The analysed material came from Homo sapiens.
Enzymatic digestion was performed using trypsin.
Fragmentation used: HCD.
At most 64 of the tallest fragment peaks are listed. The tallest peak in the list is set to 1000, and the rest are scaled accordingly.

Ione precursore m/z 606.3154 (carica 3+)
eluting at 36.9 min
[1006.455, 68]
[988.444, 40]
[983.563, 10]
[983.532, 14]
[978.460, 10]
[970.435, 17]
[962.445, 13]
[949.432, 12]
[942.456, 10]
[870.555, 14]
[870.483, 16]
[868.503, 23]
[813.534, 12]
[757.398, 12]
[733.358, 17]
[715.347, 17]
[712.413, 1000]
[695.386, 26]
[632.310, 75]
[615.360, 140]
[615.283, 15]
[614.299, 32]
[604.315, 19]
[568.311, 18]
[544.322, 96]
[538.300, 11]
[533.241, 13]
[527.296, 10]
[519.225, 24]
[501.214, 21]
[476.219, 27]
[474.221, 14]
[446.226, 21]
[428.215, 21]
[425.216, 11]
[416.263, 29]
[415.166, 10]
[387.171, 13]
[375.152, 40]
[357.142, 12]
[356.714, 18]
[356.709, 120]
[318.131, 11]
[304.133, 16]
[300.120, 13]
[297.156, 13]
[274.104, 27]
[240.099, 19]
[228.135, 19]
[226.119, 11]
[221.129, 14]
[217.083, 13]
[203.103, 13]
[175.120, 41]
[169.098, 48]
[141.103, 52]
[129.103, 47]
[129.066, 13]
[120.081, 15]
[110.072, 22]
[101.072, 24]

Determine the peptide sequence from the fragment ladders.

The precursor sits at m/z 606.3154 with charge 3+, so the neutral mass is 1815.924 Da.

The y ions, taken from the C-terminus, build up from water plus a proton (19.018):
y1 175.120: +156.102 = R
y3 416.263: +241.143 = a gap (could be L/I + Q, in either order)
y4 544.322: +128.059 = Q
y5 615.360: +71.038 = A
y6 712.413: +97.053 = P
y(n) 868.503: +156.090 = a gap (could be R, or G + V, in either order)
y(n) 983.532: +115.029 = D
MH+ minus the last y ion: 833.40 = an open gap

From a start of one proton (1.007), the b ions read from the N-terminal end:
b(n) 476.219: +475.212 = an open gap
b(n) 533.241: +57.022 = G
b(n) 632.310: +99.069 = V
b(n) 733.358: +101.048 = T
b(n) 949.432: +216.074 = a gap (could be D + T, or E + S, in either order)
b(n) 1006.455: +57.023 = G

From b 733.358, y 983.532 and the neutral mass: 101.05 = T
From b 1006.455, y 712.413 and the neutral mass: 99.07 = V

Partial sequence: [475.212]GVTTDGVPAQ[241.143]R.

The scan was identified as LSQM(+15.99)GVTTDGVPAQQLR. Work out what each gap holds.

The gap of 475.212 is LSQM(+15.99), calculated 475.210.
The gap of 241.143 is QL, calculated 241.143.
The whole peptide comes to 1815.915 Da, against 1815.924 measured.

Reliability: near certain
Peak annotations:
712.41: y6
615.36: y5
356.71: y6++
544.32: y4
632.31: b6
1006.46: b10
141.10: internal PA-CO
169.10: internal PA
175.12: y1
988.44: b10-H2O
375.15: internal TTDG
614.30: b6-H2O
416.26: y3
476.22: b4
274.10: internal TDG
695.39: y6-NH3
101.07: immonium Q
868.50: y8
604.32: a6
568.31: b6-CH4SO
715.35: b7-H2O
733.36: b7
304.13: internal M(+15.99)GV
615.28: b6-NH3
983.53: y9
297.16: internal PAQ
300.12: internal TTD-H2O
203.10: internal TT
217.08: internal TD
533.24: b5
949.43: b9
538.30: internal PAQQL
425.22: internal PAQQ
318.13: internal TTD
978.46: a10
527.30: y4-NH3
942.46: b10-CH4SO